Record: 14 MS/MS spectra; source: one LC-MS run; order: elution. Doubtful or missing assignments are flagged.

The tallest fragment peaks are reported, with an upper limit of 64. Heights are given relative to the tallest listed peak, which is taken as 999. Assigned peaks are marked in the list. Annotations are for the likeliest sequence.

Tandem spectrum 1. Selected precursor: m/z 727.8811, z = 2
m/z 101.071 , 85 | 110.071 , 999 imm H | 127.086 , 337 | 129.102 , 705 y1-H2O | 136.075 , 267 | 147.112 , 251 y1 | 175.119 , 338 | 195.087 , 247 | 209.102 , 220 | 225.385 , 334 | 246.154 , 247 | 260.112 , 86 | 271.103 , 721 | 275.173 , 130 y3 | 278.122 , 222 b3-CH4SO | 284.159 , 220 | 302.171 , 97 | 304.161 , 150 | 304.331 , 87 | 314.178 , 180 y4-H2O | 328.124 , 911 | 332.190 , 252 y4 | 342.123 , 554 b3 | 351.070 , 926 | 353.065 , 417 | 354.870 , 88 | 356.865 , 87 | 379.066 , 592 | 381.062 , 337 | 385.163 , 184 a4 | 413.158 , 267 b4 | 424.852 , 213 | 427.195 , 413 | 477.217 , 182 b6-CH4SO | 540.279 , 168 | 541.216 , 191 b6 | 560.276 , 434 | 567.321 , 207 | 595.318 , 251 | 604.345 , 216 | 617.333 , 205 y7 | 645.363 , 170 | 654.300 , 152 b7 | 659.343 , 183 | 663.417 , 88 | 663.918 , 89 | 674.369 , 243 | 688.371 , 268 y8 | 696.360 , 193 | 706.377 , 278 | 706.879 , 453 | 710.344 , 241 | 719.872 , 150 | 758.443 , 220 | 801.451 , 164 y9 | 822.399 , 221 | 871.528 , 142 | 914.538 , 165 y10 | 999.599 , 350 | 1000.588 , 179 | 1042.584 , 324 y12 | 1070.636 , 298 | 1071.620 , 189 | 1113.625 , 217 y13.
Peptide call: M[+15.9949]GHAGAIIAGGK[+43.0058]GGAK (probable, 85%)
Chemical formula: C60H103N21O19S | Cleavages seen: 9 of 15 | Neutral mass: 1453.748 Da

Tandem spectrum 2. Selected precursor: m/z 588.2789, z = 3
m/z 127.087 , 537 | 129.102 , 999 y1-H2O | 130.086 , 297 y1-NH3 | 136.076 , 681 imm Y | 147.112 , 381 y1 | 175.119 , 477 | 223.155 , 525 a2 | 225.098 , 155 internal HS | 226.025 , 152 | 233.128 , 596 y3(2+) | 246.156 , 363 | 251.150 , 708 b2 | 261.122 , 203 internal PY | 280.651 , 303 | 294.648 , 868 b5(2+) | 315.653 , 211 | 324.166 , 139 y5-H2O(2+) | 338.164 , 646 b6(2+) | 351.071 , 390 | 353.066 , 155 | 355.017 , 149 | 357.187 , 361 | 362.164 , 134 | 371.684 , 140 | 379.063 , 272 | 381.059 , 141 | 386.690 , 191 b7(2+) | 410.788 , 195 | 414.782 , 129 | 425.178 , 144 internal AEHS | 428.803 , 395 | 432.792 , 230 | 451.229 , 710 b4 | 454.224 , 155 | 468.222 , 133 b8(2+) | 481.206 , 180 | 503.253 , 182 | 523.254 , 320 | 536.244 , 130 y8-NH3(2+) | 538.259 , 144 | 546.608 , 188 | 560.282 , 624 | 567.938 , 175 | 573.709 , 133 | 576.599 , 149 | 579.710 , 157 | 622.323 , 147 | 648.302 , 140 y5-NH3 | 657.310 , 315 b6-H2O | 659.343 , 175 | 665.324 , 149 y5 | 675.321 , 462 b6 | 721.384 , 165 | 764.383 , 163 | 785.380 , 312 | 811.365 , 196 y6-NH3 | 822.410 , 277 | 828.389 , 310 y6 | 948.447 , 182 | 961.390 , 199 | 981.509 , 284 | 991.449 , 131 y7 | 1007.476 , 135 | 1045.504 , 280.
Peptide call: HLAEHSPYYEAM[+15.9949]K[+43.0058]K (probable, 85%)
Chemical formula: C78H115N21O24S | Cleavages seen: 9 of 13 | Neutral mass: 1761.815 Da

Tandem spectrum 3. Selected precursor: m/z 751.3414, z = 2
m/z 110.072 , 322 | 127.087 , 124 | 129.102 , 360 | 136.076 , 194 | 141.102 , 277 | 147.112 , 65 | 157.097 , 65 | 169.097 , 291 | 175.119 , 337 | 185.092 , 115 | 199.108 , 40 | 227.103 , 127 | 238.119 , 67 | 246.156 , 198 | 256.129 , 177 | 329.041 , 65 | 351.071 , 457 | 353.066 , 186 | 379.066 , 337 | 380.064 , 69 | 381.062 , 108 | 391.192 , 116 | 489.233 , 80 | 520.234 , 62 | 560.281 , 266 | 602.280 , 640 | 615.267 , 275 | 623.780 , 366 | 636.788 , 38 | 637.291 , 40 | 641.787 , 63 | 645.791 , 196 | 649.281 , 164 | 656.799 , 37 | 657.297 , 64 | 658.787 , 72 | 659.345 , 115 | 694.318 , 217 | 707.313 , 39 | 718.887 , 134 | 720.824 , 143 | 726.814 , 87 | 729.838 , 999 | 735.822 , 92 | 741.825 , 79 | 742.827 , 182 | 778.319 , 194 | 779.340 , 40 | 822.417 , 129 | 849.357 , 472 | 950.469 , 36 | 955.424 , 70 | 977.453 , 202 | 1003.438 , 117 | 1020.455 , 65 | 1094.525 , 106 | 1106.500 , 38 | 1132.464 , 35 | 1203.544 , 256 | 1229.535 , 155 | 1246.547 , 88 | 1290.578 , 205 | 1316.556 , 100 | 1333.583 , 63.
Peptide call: no confident match
Neutral mass: 1500.668 Da

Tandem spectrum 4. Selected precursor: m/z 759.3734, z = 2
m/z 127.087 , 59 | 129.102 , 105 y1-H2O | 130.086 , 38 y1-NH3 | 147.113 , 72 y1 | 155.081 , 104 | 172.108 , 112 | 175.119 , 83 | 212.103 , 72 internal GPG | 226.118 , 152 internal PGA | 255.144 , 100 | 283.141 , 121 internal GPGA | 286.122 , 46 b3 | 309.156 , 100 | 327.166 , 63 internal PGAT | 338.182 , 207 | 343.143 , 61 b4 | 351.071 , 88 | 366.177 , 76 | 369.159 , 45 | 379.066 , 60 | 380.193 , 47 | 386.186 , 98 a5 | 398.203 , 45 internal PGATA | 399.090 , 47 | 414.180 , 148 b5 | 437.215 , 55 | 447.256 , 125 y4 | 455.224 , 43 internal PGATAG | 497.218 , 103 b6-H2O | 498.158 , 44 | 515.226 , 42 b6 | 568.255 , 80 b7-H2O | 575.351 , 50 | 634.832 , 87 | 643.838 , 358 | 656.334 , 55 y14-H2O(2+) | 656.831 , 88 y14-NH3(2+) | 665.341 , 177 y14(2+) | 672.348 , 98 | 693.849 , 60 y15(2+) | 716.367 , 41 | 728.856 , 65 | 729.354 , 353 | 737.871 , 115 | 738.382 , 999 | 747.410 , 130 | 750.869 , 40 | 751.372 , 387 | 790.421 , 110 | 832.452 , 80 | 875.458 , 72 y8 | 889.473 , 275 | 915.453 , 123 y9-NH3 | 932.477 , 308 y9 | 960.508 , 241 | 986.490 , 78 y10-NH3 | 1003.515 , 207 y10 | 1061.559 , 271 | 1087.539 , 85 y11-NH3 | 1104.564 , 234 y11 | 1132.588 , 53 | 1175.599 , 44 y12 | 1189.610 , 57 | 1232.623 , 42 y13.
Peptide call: MGPGATAGGAEK[+43.0058]SNVK (possible, 60%)
Neutral mass: 1516.732 Da

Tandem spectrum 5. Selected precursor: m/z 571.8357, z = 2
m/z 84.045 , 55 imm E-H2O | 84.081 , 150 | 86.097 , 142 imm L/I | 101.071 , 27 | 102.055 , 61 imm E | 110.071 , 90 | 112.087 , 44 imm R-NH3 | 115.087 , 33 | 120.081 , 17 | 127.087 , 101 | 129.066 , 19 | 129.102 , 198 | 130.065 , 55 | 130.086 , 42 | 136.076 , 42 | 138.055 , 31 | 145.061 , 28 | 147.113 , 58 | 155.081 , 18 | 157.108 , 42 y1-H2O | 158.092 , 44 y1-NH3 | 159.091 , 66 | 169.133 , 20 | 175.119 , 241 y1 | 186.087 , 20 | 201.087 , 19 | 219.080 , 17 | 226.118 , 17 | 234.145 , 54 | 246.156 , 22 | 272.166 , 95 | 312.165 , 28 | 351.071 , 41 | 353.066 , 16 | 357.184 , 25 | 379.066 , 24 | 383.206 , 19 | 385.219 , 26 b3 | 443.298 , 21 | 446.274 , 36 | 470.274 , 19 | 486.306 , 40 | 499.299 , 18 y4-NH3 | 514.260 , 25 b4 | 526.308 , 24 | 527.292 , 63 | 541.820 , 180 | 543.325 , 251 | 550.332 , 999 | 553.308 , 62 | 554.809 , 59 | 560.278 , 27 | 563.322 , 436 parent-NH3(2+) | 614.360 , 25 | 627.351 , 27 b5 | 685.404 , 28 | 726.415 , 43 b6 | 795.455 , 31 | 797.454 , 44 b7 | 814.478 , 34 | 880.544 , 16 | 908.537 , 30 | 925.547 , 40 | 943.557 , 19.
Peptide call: RVEELVAK[+43.0058]R (likely, 75%)
Neutral mass: 1141.657 Da

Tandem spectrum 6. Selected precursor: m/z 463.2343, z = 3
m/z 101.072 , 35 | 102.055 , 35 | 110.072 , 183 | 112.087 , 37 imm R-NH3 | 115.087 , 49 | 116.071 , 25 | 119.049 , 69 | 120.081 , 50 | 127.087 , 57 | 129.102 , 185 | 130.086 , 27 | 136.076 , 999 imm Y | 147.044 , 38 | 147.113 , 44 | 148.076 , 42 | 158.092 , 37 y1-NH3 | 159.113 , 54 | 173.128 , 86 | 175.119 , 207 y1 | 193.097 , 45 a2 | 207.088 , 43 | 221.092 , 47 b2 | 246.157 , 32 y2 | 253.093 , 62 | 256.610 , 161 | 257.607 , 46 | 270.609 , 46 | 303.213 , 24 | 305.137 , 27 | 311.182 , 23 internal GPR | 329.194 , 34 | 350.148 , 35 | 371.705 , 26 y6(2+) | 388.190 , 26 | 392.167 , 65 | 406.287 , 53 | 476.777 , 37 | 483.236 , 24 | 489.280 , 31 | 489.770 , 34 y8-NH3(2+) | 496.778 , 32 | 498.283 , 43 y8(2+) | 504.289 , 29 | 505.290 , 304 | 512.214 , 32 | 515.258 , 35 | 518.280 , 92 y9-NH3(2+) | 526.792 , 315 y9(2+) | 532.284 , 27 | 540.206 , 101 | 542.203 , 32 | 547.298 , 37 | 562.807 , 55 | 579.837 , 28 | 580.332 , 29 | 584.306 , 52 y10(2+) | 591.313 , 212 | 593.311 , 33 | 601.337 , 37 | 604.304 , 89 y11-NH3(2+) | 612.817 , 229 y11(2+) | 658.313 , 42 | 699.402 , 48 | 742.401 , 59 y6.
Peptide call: YGDGPRPPK[+43.0058]MAR (likely, 75%)
Neutral mass: 1386.681 Da

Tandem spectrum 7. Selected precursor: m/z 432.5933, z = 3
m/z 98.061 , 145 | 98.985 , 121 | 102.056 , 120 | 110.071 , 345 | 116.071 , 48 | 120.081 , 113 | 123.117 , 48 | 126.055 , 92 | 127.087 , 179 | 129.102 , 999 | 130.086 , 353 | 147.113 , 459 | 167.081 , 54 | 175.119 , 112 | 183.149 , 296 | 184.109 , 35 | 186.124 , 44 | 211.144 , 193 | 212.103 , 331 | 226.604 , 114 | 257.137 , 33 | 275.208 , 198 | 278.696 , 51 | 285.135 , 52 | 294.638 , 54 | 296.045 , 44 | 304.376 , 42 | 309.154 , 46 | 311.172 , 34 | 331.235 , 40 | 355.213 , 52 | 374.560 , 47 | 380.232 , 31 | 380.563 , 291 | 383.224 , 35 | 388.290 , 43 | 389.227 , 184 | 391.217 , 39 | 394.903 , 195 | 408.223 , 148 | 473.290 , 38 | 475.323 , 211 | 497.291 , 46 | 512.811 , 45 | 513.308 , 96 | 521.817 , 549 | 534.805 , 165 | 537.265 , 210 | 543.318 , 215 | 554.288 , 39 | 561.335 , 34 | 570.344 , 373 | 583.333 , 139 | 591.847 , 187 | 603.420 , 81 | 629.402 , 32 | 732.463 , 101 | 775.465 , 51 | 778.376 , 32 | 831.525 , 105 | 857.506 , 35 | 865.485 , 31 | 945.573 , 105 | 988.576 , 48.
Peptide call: no reliable match
Neutral mass: 1294.758 Da

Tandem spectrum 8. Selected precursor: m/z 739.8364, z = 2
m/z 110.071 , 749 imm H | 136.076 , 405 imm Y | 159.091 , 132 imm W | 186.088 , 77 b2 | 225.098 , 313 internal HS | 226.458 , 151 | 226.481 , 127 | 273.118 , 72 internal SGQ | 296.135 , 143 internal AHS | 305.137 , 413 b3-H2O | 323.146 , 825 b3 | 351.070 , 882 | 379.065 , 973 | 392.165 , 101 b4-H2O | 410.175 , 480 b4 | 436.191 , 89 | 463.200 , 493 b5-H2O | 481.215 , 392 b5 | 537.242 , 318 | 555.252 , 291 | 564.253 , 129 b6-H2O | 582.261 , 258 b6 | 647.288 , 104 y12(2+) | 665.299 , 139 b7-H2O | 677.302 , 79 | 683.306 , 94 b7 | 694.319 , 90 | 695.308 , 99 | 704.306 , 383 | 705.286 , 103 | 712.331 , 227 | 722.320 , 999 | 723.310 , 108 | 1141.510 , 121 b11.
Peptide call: NAHSATTWSGQYVG (confident, 99%)
Chemical formula: C64H91N19O22 | Cleavages seen: 7 of 13 | Neutral mass: 1477.658 Da | Peptide ends: one end was not made by the enzyme

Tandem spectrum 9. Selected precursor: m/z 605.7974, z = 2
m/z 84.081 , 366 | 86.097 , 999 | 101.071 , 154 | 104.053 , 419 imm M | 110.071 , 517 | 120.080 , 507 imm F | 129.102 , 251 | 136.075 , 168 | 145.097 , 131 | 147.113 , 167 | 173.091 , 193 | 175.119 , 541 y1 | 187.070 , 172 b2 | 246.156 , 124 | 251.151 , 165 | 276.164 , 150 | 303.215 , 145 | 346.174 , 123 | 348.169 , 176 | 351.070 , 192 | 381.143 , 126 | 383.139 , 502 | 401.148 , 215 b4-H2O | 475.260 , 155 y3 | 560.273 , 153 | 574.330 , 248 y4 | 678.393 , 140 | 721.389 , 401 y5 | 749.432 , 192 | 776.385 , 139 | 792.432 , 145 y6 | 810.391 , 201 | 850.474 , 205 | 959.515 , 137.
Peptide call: EGMTAFVEK[+43.0058]R (likely, 80%)
Neutral mass: 1209.580 Da

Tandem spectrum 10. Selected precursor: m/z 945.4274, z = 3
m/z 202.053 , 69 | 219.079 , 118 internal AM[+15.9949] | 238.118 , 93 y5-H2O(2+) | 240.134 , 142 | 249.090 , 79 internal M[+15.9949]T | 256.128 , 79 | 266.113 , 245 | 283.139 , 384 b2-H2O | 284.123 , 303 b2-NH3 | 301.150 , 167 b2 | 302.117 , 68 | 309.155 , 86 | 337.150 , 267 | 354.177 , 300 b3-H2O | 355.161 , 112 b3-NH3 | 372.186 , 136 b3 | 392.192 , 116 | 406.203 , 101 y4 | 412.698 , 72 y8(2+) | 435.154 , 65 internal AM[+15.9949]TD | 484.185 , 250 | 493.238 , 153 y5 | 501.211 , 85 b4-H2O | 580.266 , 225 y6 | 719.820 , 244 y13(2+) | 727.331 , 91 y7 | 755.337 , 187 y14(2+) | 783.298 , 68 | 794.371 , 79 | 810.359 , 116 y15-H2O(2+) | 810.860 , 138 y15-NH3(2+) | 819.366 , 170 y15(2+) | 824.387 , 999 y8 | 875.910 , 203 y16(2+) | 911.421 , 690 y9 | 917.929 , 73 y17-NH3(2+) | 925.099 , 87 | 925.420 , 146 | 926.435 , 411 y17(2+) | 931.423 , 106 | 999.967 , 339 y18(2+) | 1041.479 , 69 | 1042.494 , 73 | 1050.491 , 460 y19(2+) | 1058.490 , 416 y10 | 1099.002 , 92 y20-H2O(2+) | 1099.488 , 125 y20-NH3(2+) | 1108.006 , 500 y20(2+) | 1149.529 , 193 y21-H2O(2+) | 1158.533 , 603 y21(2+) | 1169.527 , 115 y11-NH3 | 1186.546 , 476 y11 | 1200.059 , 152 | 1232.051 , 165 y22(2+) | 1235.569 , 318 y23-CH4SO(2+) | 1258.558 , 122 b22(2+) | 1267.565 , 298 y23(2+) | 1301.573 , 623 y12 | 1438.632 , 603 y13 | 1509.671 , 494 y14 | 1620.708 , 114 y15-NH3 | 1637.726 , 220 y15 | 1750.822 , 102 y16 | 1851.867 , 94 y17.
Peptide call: EK[+43.0058]AM[+15.9949]TDTFTLQAHDQFSPFSSSSGR (probable, 90%)
Chemical formula: C120H180N34O44S | Cleavages seen: 21 of 24 | Neutral mass: 2833.260 Da

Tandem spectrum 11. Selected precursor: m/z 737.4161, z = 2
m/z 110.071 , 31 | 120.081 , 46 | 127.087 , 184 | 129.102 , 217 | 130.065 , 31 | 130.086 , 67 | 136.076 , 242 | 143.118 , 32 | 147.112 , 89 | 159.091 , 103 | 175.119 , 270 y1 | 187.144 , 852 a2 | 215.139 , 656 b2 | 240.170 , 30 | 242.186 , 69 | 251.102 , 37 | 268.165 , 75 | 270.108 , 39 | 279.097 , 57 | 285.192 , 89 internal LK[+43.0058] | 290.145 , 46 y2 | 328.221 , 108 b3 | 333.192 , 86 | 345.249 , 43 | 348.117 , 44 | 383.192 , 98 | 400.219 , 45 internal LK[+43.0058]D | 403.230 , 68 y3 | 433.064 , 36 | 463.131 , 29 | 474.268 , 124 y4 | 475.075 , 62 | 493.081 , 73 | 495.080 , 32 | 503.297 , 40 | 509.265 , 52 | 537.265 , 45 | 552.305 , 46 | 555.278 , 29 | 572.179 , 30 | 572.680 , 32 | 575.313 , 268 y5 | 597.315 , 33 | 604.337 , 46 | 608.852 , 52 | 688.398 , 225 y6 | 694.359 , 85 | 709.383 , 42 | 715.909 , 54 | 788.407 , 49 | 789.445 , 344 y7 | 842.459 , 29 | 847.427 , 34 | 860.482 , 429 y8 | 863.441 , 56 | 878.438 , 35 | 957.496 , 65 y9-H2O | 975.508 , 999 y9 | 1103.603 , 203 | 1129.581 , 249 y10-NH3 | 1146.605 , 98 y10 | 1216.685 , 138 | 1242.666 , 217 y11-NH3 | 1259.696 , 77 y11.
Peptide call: TILK[+43.0058]DATLTALDR (probable, 90%)
Chemical formula: C63H112N18O22 | Cleavages seen: 11 of 12 | Neutral mass: 1472.818 Da

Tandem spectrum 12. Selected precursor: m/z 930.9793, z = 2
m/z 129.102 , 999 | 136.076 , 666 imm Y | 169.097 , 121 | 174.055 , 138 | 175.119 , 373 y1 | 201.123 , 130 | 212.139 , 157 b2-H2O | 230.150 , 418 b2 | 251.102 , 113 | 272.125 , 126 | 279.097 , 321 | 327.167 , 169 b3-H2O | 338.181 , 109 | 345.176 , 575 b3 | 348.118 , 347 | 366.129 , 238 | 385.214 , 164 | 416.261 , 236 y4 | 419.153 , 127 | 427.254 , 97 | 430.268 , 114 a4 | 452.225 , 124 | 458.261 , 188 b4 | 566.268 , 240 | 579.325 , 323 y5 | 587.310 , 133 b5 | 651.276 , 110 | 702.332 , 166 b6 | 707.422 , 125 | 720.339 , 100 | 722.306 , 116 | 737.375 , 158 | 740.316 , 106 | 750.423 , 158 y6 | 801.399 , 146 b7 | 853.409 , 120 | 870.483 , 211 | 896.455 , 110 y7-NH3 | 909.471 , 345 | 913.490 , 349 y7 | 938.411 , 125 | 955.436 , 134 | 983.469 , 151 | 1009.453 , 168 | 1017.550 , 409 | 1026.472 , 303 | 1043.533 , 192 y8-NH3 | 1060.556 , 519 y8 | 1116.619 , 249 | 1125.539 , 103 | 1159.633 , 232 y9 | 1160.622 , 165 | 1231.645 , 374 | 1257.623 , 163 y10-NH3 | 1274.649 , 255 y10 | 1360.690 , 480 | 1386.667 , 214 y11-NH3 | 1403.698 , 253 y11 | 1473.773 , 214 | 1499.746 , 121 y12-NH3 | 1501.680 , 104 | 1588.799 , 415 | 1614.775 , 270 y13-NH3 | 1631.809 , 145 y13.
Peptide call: TKDIEDVFYK[+43.0058]YGAIR (probable, 90%)
Chemical formula: C85H129N21O26 | Cleavages seen: 11 of 14 | Neutral mass: 1859.944 Da

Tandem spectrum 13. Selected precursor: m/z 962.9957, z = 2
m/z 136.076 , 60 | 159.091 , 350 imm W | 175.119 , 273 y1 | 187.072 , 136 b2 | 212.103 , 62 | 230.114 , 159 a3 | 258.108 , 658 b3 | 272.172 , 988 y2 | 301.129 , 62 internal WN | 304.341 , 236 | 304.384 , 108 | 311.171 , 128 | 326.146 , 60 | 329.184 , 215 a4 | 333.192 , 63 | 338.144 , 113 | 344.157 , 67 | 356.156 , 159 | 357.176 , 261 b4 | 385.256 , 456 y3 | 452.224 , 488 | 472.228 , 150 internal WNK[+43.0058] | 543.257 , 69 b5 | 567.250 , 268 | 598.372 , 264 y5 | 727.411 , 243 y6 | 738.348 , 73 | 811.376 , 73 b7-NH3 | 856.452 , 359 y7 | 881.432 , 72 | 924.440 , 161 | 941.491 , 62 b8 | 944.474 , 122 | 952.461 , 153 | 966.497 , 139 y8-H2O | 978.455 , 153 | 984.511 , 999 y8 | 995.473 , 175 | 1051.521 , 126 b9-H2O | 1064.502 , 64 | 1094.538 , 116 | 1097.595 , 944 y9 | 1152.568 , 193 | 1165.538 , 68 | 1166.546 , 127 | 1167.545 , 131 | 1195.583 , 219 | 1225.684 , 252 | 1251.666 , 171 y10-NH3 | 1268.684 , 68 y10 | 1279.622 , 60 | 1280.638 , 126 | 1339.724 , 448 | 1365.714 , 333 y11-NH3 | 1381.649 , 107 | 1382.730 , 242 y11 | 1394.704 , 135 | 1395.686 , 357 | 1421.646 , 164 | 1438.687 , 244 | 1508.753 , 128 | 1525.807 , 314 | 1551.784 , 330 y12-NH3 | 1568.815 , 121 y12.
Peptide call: ADAVWNK[+43.0058]IQEENVIPR (probable, 90%)
Chemical formula: C84H133N25O27 | Cleavages seen: 13 of 15 | Neutral mass: 1923.977 Da

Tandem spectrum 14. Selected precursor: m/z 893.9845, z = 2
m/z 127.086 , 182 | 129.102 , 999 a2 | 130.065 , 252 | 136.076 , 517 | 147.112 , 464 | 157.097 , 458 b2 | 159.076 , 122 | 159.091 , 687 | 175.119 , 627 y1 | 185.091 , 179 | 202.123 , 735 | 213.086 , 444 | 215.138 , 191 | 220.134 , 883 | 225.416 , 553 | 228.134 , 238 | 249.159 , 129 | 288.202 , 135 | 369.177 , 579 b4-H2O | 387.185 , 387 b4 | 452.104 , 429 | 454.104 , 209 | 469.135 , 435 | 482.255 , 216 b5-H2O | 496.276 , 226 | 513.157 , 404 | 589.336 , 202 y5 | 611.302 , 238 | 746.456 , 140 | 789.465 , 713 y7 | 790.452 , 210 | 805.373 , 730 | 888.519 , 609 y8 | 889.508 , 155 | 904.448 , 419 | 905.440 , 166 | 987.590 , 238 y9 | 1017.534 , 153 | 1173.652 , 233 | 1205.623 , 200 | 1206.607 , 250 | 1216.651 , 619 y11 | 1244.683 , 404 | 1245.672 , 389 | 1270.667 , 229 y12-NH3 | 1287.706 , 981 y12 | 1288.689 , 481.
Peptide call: GVETIANDVVSLATK[+43.0058]AR (probable, 90%)
Chemical formula: C75H131N23O27 | Cleavages seen: 9 of 16 | Neutral mass: 1785.954 Da

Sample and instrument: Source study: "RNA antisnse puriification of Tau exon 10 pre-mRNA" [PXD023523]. Source organism: Homo sapiens. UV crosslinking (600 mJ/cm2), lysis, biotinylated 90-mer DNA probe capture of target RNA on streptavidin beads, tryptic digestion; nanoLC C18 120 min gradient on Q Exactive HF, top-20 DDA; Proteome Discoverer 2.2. Conditions of this sample: strain: SH-SY5Y; material: cells; genotype: stably expressing Tau minigene; treatment: Tau minigene pre-mRNA probe pull-down; extract: RNA antisense purification after UV crosslinking. The sample was digested using trypsin. MS2 spectra: HCD, acquired on Q Exactive HF.